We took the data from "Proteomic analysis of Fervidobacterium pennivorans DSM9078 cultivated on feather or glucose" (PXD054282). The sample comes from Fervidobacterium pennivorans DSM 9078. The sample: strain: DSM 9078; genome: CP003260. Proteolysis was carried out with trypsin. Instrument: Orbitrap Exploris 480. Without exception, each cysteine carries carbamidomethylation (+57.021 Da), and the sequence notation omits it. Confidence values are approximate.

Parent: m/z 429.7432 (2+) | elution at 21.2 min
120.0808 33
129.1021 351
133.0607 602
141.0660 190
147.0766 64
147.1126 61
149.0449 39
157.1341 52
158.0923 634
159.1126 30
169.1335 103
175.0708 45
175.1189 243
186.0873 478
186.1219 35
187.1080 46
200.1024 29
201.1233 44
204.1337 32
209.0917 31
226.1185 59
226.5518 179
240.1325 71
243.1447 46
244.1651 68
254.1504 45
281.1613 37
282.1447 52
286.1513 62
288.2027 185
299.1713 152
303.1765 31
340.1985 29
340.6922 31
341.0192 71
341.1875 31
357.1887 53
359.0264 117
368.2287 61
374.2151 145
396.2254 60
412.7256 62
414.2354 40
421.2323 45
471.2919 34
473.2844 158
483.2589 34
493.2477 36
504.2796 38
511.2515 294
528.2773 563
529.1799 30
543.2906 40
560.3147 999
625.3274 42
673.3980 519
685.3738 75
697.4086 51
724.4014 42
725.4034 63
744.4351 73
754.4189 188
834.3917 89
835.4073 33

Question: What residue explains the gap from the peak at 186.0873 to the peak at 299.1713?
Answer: The gap amounts to 113.0840; the matching residue is leucine or isoleucine (L/I) at residue mass 113.0841.

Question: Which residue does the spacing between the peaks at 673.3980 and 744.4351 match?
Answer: The peaks are 71.0371 apart, matching alanine (A) with residue mass 71.0371.

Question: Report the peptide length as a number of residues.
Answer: Number of residues: 8.

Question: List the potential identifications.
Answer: NAISVAQR (prob. 99%)

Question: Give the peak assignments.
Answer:
y5	560.3147
a2	158.0923
y6	673.3980
b2	186.0873
y1	175.1189
y4	473.2844
b3	299.1713
y3	374.2151
y7	744.4351
y2-17	286.1513
y3-17	357.1887
b3-17	282.1447
internal SV	187.1080
precursor-17^2	421.2323
internal IS	201.1233
y5-17	543.2906
b3-18	281.1613
y2	303.1765
internal SV-28	159.1126
internal AQ	200.1024

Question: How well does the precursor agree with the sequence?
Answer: -0.1 ppm, based on a calculated m/z of 429.7432.